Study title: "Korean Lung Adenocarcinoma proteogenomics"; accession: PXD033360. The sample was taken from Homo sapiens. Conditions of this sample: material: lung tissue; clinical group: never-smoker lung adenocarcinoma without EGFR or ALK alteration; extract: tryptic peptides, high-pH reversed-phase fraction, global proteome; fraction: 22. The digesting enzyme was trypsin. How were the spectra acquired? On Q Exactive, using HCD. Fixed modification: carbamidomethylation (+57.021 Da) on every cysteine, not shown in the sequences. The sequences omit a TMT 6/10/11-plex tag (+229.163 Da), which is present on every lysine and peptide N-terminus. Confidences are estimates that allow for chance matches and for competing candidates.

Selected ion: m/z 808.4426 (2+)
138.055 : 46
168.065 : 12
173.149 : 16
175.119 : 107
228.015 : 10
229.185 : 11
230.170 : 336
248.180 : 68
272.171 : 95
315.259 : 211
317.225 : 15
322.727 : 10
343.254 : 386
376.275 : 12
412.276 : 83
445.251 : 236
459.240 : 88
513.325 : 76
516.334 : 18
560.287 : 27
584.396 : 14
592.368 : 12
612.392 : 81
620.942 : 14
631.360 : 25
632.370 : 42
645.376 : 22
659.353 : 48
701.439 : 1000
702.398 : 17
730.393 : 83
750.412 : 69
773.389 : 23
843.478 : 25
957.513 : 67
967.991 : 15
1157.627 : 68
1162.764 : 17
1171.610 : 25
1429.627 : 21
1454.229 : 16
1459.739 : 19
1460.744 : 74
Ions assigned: [(175.12, "y1"), (230.17, "cleaved tag"), (445.25, "y4"), (459.24, "b3"), (560.29, "b4"), (631.36, "a5"), (659.35, "b5"), (702.40, "a6"), (730.39, "b6"), (773.39, "y8"), (843.48, "b7"), (957.51, "b9"), (1157.63, "y12"), (1171.61, "b11")]
Plausible peptides:
#1 GGDTVAIGGVDGNVR	probable, 90%
Elemental formula: C64[13C]4H115N20[15N]O24; Monoisotopic mass: 1614.8528 Da; Precursor error: +11.0 ppm; Intensity explained: 32%; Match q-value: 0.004; Protein match: WD repeat-containing protein 1 (WDR1, O75083); Protein positions: 456-470; Species: Homo sapiens; Measured neutral mass: 1614.871 Da